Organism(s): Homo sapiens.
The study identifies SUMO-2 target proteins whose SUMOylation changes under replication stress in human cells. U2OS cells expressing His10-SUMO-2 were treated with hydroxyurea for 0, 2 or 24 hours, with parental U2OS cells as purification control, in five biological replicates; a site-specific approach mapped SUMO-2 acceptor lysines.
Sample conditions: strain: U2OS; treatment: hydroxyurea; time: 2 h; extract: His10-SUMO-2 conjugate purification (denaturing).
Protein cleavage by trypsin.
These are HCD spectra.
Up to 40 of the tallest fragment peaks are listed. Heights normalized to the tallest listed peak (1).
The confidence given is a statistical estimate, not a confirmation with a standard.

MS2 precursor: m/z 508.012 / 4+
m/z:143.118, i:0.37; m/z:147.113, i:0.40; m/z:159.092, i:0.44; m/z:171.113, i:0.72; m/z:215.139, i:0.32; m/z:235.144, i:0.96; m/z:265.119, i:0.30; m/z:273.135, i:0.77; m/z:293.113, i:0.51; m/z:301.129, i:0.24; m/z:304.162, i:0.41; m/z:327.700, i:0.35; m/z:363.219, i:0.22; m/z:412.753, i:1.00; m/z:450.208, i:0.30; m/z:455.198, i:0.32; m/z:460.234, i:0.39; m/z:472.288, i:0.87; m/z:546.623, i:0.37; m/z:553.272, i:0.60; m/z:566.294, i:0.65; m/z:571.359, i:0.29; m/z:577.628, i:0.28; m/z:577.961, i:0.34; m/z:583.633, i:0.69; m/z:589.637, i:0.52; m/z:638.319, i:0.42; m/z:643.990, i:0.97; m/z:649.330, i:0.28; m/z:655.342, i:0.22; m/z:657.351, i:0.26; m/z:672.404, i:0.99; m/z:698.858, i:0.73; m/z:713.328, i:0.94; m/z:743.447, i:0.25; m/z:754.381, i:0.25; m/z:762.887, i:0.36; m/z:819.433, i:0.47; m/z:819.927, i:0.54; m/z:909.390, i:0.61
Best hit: VYELQSHDRLQVYGGHK (confidence 90%)
Elemental formula: C90H137N27O27; Calculated mass: 2028.0177 Da; Backbone bonds with an ion: 7 of 16; Precursor neutral mass: 2028.019 Da; Residues whose order the peaks leave open: H7-H16
Fragment assignments: 147.113 y1 +K | 655.342 y11²⁺ | 698.858 y12²⁺ +S | 762.887 y13²⁺ +Q | 819.433 y14²⁺ +L | 546.623 y14³⁺ | 589.637 y15³⁺ +E | 643.990 y16³⁺ +Y | 754.381 y13-NH3²⁺ | 235.144 a2